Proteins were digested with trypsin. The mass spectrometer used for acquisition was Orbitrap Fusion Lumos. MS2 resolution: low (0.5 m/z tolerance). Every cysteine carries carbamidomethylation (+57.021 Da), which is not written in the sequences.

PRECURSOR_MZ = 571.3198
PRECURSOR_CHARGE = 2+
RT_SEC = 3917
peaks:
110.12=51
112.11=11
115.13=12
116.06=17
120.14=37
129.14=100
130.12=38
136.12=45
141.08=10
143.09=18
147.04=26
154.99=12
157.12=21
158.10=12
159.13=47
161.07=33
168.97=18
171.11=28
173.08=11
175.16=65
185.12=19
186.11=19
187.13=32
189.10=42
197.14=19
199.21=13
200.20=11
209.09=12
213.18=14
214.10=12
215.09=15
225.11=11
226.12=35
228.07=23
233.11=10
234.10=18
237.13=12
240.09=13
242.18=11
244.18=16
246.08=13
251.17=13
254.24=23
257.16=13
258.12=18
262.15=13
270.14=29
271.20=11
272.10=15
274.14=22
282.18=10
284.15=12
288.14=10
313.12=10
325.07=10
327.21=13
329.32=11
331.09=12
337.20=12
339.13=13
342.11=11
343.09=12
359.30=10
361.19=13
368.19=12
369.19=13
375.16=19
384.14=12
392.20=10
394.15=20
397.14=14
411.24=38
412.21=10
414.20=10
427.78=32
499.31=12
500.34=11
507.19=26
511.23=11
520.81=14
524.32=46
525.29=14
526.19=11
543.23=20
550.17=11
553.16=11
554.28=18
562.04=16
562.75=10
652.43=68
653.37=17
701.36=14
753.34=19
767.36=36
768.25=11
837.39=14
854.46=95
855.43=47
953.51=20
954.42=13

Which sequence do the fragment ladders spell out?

In neutral form, the 2+ precursor at m/z 571.3198 has a mass of 1140.625 Da.

y ladder from the C-terminus, baseline water + proton = 19.018:
y1 175.16: +156.14 = R
y2 274.14: +98.98 = V
y3 411.24: +137.10 = H
y4 524.32: +113.08 = L/I
y5 652.43: +128.11 = K/Q
y6 767.36: +114.93 = D
y7 854.46: +87.10 = S
y8 953.51: +99.05 = V
Delta (MH+ - last y): 188.12 = possibly G + M, or S + T (order not shown)

b ions: N-terminus first, starting mass one proton (1.007):
b2 189.10: +188.09 = possibly G + M, or S + T (order not shown)
b3 288.14: +99.04 = V
b4 375.16: +87.02 = S

So far the sequence reads (188.09 Da)VSD(K/Q)LHVR, with masses in place of the unread parts. L = Leu or Ile.

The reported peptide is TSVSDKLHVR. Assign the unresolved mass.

Gap 188.09 -> TS (188.080)
Peptide mass: 1140.625 Da (calculated).

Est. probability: 99%
Fragment matches: 854.46 -> y7, 652.43 -> y5, 175.16 -> y1, 110.12 -> H immonium, 855.43 -> y7 isotope, 524.32 -> y4, 189.10 -> b2, 411.24 -> y3, 767.36 -> y6, 161.07 -> a2, 427.78 -> y7²⁺, 270.14 -> b3-H2O, 171.11 -> b2-H2O, 274.14 -> y2, 157.12 -> y1-H2O, 953.51 -> y8, 375.16 -> b4, 653.37 -> y5 isotope, 525.29 -> y4 isotope, 954.42 -> y8 isotope, 257.16 -> y2-NH3, 768.25 -> y6 isotope, 412.21 -> y3 isotope, 288.14 -> b3